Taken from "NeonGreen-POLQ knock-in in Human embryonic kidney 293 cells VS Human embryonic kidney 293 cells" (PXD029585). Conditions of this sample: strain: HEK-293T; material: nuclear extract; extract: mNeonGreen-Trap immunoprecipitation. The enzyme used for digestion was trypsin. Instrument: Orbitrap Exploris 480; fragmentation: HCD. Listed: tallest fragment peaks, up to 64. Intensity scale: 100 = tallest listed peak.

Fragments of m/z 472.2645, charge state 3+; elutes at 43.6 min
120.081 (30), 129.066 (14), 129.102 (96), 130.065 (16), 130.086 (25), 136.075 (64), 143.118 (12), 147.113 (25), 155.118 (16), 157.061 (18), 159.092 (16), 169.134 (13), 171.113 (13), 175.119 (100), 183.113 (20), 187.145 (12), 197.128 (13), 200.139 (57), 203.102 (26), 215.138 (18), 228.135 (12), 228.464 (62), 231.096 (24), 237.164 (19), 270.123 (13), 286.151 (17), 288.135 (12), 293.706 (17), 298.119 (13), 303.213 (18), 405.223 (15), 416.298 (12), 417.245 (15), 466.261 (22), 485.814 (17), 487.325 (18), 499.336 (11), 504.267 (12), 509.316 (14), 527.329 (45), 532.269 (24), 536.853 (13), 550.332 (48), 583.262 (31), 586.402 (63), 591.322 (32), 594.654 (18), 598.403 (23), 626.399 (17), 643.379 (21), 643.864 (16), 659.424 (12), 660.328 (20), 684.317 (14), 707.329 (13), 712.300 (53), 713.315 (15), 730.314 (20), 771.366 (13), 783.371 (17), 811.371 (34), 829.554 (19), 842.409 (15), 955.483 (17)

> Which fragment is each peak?
159.092 imm. W, 175.119 y1, 200.139 y3-NH3^2, 237.164 y4^2, 288.135 a2, 293.706 y5^2, 298.119 b2-H2O, 303.213 y2, 416.298 y3, 466.261 precursor-H2O^3, 485.814 y8^2, 550.332 y9^2, 583.262 b4-H2O, 586.402 y5, 643.379 y10^2, 712.300 b5-H2O, 730.314 b5, 811.371 b6-H2O

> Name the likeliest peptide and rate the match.
EWEREVLGIKR
Probability: 99%
Not ruled out: -

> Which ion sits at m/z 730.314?
The ion observed at m/z 730.314 is b5. It represents the first 5 residues (EWERE), charge 1+.

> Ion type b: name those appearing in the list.
b5.

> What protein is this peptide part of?
Paired amphipathic helix protein Sin3a (SIN3A, Q96ST3), residues 925 to 935.

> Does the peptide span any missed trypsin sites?
2 altogether: after R4 and K10.